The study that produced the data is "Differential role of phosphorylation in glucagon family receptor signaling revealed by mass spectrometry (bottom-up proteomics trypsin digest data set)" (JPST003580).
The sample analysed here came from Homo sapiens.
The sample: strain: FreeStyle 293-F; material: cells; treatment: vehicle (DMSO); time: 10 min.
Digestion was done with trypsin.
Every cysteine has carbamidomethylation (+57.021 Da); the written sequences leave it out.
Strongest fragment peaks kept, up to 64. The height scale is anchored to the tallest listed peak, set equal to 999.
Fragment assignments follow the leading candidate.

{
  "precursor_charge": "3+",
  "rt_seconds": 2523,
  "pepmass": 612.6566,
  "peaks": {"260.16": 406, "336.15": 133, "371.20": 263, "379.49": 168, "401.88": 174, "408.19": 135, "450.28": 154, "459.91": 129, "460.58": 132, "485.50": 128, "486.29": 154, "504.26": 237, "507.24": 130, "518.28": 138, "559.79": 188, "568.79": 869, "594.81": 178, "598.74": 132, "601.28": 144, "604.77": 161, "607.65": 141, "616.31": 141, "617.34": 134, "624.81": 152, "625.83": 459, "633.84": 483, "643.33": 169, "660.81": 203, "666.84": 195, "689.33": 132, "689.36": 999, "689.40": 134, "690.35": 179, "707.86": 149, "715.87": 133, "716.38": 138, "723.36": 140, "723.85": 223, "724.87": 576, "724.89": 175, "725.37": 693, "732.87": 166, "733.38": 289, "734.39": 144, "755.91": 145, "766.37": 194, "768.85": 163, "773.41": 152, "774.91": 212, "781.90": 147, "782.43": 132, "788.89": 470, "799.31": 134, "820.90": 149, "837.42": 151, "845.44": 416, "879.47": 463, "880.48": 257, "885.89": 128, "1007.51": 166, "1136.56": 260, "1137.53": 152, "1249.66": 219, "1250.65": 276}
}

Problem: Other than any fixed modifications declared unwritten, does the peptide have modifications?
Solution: The answer is no.

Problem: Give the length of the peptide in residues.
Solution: Residue count: 15.

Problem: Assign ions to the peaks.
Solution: 260.16 (y2) | 766.37 (b6) | 879.47 (b7) | 1007.51 (b8) | 504.26 (b8(2+)) | 1136.56 (b9) | 568.79 (b9(2+)) | 1249.66 (b10) | 689.36 (b11(2+)) | 724.87 (b12(2+)) | 788.89 (b13(2+)) | 845.44 (b14(2+)) | 371.20 (y3-NH3) | 559.79 (b9-H2O(2+)) | 616.31 (b10-H2O(2+)) | 715.87 (b12-H2O(2+)) | 725.37 (b12(2+) iso1) | 1250.65 (b10 iso1)

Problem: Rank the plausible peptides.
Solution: KLHEEEIQELQAQIQ
Certainty: confident
Lower-ranked matches: none

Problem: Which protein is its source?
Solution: Vimentin (VIM, P08670), residues 236 to 250.

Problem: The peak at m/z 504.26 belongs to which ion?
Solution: Ion: b8(2+). m/z: 504.26. Corresponds to the first 8 residues (KLHEEEIQ), charge 2+.

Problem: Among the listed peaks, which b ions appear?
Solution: b6, b7, b8, b9, b10, b11, b12, b13 and b14.

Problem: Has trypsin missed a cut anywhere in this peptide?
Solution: The enzyme failed to cut after K1, giving a count of 1.